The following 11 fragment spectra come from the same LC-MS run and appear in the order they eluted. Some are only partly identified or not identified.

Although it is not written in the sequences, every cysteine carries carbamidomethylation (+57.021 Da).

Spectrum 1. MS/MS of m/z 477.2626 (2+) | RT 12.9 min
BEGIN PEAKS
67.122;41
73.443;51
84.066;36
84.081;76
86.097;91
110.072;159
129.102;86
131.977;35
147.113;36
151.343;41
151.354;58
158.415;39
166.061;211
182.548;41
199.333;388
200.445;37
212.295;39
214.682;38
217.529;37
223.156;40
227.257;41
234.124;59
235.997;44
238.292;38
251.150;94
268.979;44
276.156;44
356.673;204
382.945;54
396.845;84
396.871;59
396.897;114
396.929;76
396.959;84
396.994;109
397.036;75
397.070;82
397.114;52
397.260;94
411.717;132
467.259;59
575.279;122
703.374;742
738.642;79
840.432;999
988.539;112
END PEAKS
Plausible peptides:
  IHGVRDEK, probability 50%
  something unlisted, probability 50%
Neutral mass: 952.511 Da
Labelled peaks: 84.081 = Imm-K-17 | 86.097 = Imm-L/I | 110.072 = Imm-H | 129.102 = y1-18 | 147.113 = y1 | 223.156 = a2 | 251.150 = b2 | 276.156 = y2 | 411.717 = y7-18^2 | 703.374 = y6 | 840.432 = y7

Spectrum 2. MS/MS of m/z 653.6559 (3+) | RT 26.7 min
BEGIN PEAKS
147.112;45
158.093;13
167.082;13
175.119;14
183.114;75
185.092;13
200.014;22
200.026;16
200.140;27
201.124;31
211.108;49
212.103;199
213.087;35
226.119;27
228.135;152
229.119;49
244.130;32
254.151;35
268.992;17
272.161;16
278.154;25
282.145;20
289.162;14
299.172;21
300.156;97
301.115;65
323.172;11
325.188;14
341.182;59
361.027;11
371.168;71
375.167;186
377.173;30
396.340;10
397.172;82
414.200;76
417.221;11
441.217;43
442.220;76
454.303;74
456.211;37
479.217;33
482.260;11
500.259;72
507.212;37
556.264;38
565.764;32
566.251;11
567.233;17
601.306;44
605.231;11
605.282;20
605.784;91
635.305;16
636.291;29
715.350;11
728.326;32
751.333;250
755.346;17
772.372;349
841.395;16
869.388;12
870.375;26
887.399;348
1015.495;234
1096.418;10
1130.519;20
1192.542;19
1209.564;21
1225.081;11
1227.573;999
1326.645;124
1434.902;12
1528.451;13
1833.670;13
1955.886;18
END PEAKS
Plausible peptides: not identified
Neutral mass: 1957.946 Da

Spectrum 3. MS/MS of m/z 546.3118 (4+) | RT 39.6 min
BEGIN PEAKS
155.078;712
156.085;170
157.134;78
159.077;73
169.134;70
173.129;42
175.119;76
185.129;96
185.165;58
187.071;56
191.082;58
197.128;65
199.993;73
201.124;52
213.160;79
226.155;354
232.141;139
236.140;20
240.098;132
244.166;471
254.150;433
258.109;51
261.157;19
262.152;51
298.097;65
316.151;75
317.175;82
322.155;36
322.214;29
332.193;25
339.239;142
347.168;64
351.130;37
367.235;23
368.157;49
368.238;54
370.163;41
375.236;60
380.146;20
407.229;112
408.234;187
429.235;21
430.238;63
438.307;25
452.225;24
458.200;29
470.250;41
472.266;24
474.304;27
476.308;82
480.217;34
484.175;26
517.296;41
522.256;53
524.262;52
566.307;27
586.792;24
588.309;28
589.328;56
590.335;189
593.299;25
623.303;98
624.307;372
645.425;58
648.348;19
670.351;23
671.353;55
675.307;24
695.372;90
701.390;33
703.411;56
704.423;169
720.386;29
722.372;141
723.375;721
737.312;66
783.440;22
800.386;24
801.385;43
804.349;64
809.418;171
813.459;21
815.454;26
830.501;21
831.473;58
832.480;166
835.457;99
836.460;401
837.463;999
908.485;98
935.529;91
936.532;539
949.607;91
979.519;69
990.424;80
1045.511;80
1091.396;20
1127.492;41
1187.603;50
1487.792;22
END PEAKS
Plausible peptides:
  VINPPVITAFTATASPQVLSR, probability 30%
  something unlisted, probability 70%
Neutral mass: 2181.218 Da
Labelled peaks: 175.119 = y1 | 185.165 = a2 | 213.160 = b2 | 262.152 = y2 | 375.236 = y3 | 407.229 = b4-17 | 474.304 = y4 | 831.473 = y16^2
Probably mixed in: LAVNSYIAGGK, charge 2, m/z 546.81; its peaks: 185.129 = b2 | 261.157 = y3 | 332.193 = y4 | 695.372 = y7 | 809.418 = y8 | 908.485 = y9 | 979.519 = y10

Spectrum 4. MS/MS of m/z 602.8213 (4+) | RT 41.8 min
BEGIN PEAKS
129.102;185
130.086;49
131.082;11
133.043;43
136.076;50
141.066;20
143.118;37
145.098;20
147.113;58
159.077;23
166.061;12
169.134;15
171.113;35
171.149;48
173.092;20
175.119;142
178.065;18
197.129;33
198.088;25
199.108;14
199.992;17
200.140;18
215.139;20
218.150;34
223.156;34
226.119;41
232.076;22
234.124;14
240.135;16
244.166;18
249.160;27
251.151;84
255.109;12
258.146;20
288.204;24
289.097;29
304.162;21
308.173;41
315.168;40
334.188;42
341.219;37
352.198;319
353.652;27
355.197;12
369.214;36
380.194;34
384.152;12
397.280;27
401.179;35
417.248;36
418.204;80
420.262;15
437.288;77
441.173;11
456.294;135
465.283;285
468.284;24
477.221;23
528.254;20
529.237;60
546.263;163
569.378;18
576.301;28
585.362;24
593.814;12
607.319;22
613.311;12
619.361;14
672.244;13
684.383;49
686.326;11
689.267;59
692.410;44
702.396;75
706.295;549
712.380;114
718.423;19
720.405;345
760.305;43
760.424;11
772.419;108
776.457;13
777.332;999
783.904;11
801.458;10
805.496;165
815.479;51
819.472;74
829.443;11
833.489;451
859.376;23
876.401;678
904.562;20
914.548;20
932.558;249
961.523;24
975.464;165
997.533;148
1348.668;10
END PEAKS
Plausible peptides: unidentified
Neutral mass: 2407.256 Da
Several fragments fit a peptide of similar m/z: LTHLPTGIVVACQNER, charge 3, m/z 603.32; its peaks: 175.119 = y1 | 215.139 = b2 | 304.162 = y2 | 352.198 = b3 | 418.204 = y3 | 465.283 = b4 | 546.263 = y4 | 706.295 = y5 | 720.405 = b7 | 777.332 = y6 | 833.489 = b8 | 876.401 = y7 | 932.558 = b9 | 975.464 = y8

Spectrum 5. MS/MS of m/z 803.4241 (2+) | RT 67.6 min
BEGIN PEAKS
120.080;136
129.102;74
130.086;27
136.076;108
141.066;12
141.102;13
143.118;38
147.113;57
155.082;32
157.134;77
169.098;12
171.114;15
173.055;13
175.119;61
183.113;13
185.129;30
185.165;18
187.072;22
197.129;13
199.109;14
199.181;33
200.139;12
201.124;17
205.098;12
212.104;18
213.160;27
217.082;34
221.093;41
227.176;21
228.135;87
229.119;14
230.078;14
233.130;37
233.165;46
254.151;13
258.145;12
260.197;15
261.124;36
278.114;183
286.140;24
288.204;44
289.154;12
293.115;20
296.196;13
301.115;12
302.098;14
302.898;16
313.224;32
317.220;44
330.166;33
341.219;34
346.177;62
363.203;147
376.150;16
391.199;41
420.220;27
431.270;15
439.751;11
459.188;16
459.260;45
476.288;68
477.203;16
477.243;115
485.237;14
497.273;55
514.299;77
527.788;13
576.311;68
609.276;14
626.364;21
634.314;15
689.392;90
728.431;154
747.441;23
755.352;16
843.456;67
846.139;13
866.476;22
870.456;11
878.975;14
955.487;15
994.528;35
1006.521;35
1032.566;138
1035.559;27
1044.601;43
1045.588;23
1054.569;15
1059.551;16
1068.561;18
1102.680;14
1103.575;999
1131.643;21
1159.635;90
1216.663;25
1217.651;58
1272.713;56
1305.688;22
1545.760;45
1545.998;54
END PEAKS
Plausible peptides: unidentified
Neutral mass: 1604.834 Da

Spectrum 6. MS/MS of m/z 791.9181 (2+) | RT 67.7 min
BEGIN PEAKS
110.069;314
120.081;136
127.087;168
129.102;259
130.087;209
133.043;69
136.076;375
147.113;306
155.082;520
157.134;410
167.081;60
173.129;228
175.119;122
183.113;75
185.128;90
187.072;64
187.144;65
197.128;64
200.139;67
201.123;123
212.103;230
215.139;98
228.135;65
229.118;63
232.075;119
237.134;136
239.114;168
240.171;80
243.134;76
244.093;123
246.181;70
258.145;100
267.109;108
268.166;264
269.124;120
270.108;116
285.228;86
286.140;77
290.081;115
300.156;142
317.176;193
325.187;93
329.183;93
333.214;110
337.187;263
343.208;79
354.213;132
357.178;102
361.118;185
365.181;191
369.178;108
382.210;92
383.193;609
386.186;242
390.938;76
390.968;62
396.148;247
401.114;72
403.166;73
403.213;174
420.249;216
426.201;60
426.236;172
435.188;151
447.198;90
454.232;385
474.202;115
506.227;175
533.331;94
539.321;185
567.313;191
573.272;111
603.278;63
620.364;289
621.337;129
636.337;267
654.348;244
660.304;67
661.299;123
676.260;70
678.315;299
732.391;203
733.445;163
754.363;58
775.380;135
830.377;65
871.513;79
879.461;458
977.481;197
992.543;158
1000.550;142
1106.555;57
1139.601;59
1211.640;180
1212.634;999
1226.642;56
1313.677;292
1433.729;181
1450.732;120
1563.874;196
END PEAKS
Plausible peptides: not identified
Neutral mass: 1581.822 Da
Several fragments fit a peptide of similar m/z: AIPGLDALSIGPNLYDVHTPDEHLSISSVK, charge 4, m/z 790.42; its peaks: 147.113 = y1 | 185.128 = b2 | 246.181 = y2 | 333.214 = y3 | 533.331 = y5 | 567.313 = b6 | 620.364 = y6 | 733.445 = y7

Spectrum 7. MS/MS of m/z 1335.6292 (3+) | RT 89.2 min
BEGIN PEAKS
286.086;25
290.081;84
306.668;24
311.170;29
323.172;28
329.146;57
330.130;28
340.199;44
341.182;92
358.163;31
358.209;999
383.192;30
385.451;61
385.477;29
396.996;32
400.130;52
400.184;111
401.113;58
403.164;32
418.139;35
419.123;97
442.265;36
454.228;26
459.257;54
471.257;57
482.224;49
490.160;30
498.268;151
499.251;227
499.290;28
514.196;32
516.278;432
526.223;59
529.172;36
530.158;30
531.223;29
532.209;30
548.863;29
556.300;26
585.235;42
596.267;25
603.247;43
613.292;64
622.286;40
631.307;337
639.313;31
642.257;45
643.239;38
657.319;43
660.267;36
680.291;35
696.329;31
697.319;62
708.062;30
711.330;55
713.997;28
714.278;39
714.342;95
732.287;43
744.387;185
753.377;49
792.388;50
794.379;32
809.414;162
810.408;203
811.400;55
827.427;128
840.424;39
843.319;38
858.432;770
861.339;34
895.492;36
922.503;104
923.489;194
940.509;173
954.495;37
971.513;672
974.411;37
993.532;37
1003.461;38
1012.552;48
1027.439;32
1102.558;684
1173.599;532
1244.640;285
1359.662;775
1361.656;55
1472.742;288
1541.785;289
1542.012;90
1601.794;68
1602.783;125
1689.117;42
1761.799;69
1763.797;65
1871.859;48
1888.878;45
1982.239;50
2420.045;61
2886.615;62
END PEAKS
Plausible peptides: unassigned
Neutral mass: 4003.866 Da

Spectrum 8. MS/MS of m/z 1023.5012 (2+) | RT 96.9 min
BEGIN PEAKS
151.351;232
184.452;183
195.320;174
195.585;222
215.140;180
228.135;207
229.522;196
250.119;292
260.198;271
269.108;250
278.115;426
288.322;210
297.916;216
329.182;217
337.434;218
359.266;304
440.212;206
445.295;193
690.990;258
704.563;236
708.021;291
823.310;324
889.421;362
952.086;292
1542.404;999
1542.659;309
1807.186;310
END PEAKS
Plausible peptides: no confident match
Neutral mass: 2044.988 Da

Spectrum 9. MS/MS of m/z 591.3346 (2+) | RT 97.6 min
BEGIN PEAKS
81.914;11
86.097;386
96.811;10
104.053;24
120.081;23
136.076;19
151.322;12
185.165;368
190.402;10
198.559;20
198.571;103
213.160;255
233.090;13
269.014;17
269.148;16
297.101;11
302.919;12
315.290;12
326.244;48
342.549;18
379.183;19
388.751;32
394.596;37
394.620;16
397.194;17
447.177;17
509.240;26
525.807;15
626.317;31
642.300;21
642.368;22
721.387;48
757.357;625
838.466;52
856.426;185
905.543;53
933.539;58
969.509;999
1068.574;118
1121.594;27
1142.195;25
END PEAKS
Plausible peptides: no peptide assigned
Neutral mass: 1180.655 Da

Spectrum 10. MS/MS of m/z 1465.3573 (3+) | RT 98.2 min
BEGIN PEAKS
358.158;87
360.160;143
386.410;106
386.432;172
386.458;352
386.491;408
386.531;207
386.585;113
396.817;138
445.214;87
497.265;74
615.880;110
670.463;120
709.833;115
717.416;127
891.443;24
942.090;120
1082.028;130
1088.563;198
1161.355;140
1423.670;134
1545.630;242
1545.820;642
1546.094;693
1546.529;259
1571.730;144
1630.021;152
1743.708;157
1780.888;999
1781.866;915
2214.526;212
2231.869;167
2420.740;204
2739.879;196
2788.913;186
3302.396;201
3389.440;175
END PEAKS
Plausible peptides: no confident match
Neutral mass: 4393.050 Da

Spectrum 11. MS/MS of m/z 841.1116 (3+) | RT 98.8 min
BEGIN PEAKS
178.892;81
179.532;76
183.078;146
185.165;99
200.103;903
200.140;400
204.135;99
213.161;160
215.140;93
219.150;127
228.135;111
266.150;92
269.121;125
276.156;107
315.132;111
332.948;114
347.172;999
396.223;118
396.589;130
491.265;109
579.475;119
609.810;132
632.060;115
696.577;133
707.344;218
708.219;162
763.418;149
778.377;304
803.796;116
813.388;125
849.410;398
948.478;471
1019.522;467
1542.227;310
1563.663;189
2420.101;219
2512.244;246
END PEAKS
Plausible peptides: unidentified
Neutral mass: 2520.313 Da
Several fragments fit a peptide of similar m/z: AQFVPLPVSVSVEFAVAATDCIAK, charge 3, m/z 840.45; its peaks: 200.103 = b2 | 347.172 = b3 | 491.265 = y4 | 707.344 = y6 | 778.377 = y7 | 849.410 = y8 | 948.478 = y9 | 1019.522 = y10

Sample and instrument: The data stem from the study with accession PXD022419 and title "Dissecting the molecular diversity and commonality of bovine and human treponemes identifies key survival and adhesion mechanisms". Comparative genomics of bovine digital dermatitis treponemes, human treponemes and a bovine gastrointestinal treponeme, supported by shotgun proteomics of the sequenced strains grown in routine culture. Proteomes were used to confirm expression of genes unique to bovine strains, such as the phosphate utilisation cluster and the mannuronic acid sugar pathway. The sample: organism: Treponema phagedenis; material: cell pellet. Digested with trypsin. MS instrument: Q Exactive.